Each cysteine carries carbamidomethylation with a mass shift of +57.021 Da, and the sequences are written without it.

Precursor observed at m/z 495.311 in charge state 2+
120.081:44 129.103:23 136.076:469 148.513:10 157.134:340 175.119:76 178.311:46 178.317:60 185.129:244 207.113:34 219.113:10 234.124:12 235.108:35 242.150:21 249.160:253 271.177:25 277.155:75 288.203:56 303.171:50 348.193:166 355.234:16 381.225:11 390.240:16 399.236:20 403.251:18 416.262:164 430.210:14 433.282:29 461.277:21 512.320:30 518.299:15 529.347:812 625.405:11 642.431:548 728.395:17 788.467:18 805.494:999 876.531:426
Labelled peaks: 175.119: y1 +R, 288.203: y2 +I, 416.262: y3 +Q, 529.347: y4 +L, 642.431: y5 +I, 805.494: y6 +Y, 403.251: y6²⁺, 876.531: y7 +A, 185.129: b2 +LA, 348.193: b3 +Y, 461.277: b4 +I, 271.177: y2-NH3, 399.236: y3-NH3, 512.320: y4-NH3, 625.405: y5-NH3, 788.467: y6-NH3, 157.134: a2, 433.282: a4, 207.113: internal AY-CO, 235.108: internal AY, 242.150: internal LQ, 249.160: internal YI-CO, 277.155: internal YI, 355.234: internal ILQ, 390.240: internal YIL, 518.299: internal YILQ, 136.076: Imm-Y
Sequence: LAYILQIR
Confidence in the match: firm, 99%
Modified residues: none | Molecular formula: C47H80N12O11 | Share of listed intensity explained: 94% | Backbone bonds with an ion: 7 of 7 | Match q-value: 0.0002 | Species: Homo sapiens | Precursor neutral mass: 988.607 Da | Order not shown by the fragments: none

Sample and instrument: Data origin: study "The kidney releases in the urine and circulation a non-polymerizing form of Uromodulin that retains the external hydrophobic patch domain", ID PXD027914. The sample under study is from Homo sapiens. Experimental condition: method: Orbitrap Fusion Lumos, trypsin digest, EThcD. The protein sample was treated with trypsin for digestion. Fragmentation = HCD.